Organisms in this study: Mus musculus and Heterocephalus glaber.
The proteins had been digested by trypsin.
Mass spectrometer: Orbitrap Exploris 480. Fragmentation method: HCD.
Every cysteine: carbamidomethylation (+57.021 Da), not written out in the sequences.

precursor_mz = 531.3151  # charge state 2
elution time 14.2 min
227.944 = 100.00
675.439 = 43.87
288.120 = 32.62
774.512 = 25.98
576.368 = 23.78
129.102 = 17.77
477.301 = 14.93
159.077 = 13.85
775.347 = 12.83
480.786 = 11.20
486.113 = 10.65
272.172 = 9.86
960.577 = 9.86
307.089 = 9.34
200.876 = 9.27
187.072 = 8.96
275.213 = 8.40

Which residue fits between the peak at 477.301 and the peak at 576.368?
The gap is 99.067, which matches valine (V), residue mass 99.068.

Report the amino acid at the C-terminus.
It is lysine (K).

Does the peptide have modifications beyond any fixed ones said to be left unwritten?
Nope.

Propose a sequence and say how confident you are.
TGEVVVTTKK
Conf.: high, 99%

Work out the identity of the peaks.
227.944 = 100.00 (?)
675.439 = 43.87 (y6)
288.120 = 32.62 (b3)
774.512 = 25.98 (y7)
576.368 = 23.78 (y5)
129.102 = 17.77 (y1-H2O)
477.301 = 14.93 (y4)
159.077 = 13.85 (b2)
775.347 = 12.83 (?)
480.786 = 11.20 (y9++)
486.113 = 10.65 (?)
272.172 = 9.86 (?)
960.577 = 9.86 (y9)
307.089 = 9.34 (?)
200.876 = 9.27 (?)
187.072 = 8.96 (internal GE)
275.213 = 8.40 (y2)

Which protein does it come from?
SRC kinase signaling inhibitor 1 isoform X1 (Srcin1, A0AAX6RDT4, Heterocephalus glaber), residues 1114 to 1123; it is shared, with other genes numbering 1.

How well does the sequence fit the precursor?
The calculated m/z equals 531.3137; accordingly, the error equals +2.7 ppm.

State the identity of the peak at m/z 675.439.
m/z: 675.439 | Ion: y6 | Description: the last 6 residues (VVTTKK), charge 1+